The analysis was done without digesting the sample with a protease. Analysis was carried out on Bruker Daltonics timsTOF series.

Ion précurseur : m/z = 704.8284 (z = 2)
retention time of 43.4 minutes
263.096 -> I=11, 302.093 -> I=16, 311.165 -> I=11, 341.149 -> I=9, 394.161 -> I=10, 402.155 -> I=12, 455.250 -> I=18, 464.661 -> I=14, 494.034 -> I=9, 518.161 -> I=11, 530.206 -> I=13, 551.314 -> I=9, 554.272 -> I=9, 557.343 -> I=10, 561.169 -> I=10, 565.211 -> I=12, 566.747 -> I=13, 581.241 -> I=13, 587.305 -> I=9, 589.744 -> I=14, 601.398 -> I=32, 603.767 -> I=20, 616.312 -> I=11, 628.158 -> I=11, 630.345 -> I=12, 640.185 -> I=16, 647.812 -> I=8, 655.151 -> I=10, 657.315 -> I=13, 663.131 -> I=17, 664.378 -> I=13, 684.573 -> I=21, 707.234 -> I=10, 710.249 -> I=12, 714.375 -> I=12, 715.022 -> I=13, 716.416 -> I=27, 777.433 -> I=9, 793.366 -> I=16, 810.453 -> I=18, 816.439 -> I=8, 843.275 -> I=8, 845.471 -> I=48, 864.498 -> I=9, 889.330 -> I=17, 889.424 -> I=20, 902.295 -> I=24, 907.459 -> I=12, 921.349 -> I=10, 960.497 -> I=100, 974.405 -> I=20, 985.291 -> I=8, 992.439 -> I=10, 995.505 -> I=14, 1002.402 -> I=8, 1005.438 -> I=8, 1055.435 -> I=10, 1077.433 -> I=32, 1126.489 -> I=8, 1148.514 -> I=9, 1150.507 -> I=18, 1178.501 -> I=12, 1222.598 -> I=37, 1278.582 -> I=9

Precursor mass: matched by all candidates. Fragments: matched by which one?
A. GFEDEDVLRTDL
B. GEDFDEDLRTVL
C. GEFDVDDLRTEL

GEDFDEDLRTVL, option B. A count of matched b and y ions gives 2 for A, 11 for B and 3 for C.

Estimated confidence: confident
Ion assignments: 601.398 y5, 716.416 y6, 845.471 y7, 960.497 y8, 554.272 y9++, 1222.598 y10, 302.093 b3, 921.349 b8, 1077.433 b9, 1178.501 b10, 589.744 b10++, 530.206 b9-H2O++, 581.241 b10-NH3++, 1150.507 a10